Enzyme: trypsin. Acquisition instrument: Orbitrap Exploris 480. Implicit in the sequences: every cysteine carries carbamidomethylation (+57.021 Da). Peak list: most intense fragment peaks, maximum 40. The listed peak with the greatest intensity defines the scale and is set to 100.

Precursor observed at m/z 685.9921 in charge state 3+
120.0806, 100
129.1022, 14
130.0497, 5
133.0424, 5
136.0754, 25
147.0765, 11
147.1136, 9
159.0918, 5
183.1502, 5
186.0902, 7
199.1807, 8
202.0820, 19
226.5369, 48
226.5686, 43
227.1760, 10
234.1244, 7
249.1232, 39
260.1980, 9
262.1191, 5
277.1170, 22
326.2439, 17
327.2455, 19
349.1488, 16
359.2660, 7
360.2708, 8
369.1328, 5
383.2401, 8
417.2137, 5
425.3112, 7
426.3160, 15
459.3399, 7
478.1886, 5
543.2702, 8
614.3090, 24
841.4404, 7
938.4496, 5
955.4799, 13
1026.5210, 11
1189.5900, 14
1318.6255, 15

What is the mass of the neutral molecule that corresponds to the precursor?
First m/z − 1.00728, then × 3: 2054.954 Da.

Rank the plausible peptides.
FESNFIEYANNIACHVK
Est. probability: 0.99

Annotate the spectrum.
120.0806 imm F
249.1232 a2
136.0754 imm Y
614.3090 y5
277.1170 b2
202.0820 internal SN
349.1488 internal SNF
1318.6255 y11
129.1022 y1-H2O
1189.5900 y10
955.4799 y8
1026.5210 y9
147.1136 y1
383.2401 y3
543.2702 y4
841.4404 y7
234.1244 internal NF-CO
938.4496 y8-NH3
133.0424 imm C(cam)
262.1191 internal NF
369.1328 internal ACH
478.1886 b4

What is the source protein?
Asp23/Gls24 family envelope stress response protein (CBS1_01505, A0AAE5XAI0), residues 65 to 81.

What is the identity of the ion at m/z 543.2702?
mz=543.2702; ion=y4; description=the last 4 residues (CHVK), charge 1+

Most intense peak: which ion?
m/z 120.0806 corresponds to imm F, i.e. the immonium ion of phenylalanine.